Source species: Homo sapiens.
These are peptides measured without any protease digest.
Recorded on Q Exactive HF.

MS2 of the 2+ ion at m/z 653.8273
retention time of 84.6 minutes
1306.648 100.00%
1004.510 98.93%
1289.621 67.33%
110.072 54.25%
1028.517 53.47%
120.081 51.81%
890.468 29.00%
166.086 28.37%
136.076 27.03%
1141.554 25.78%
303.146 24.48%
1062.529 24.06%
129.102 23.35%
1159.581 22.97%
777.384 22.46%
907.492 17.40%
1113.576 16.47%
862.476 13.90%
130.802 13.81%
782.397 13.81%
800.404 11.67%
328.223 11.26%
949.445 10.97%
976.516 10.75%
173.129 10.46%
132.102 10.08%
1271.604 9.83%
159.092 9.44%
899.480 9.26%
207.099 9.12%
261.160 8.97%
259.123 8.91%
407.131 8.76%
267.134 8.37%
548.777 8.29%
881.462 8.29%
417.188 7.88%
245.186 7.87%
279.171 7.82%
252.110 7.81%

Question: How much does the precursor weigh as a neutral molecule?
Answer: Mass (neutral) 1305.640 Da, computed as (m/z − 1.00728) × 2.

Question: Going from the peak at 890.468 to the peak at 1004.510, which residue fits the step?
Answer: Subtraction gives 114.042, which matches the residue mass of asparagine (N) (114.043).

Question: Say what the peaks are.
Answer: 110.072 H immonium, 120.081 F immonium, 159.092 W immonium, 166.086 y1, 303.146 y2, 417.188 y3, 777.384 b5, 862.476 a6, 890.468 b6, 976.516 a7, 1004.510 b7, 1306.648 precursor

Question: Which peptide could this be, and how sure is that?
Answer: RFWTWINHF
Conf.: confident, 98%

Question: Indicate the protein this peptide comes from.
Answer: Phospholipid-transporting ATPase IG (ATP11C, Q8NB49), residues 1019 to 1027.

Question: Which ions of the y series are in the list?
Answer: y1, y2 and y3.

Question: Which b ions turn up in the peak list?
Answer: b5, b6 and b7.

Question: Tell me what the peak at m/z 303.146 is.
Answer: Ion: y2. m/z: 303.146. Corresponds to the last 2 residues (HF), charge 1+.